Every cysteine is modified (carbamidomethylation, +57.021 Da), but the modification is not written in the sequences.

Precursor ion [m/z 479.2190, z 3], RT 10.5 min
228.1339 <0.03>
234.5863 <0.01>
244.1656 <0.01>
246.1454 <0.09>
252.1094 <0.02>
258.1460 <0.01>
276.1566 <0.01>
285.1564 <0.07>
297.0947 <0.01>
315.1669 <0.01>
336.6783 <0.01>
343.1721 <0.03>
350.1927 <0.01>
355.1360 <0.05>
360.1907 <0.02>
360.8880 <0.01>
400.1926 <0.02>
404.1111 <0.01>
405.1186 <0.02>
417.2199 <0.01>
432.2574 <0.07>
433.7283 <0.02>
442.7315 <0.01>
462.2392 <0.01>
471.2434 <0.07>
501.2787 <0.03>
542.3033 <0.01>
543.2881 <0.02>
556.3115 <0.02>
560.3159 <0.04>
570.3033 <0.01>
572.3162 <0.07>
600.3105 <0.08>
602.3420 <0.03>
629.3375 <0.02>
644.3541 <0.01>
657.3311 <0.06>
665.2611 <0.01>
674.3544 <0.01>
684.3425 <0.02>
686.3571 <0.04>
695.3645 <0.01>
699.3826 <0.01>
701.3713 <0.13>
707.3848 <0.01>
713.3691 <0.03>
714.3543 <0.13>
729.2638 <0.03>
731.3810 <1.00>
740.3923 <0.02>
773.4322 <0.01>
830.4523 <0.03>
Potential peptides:
- HNM(ox)SGGEFQGK(lac)R (0.40)
Peak identities:
| m/z | ion |
|---|---|
| 234.5863 | b_4-H2O++ |
| 252.1094 | b_2 |
| 432.2574 | y_3 |
| 542.3033 | y_4-H2O |
| 543.2881 | y_4-NH3 |
| 560.3159 | y_4 |
| 665.2611 | b_7-CH4SO |
| 707.3848 | y_5 |
| 729.2638 | b_7 |

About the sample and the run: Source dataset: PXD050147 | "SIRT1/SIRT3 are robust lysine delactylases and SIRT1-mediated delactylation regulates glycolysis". The sample is from Homo sapiens. Experimental condition: strain: HepG2; material: cells; health: hepatoblastoma; genotype: wild type; extract: lysine lactylation peptide enrichment (pan anti-Kla). Enzymatic digestion was performed using trypsin. Data were collected with HCD fragmentation on Q Exactive HF.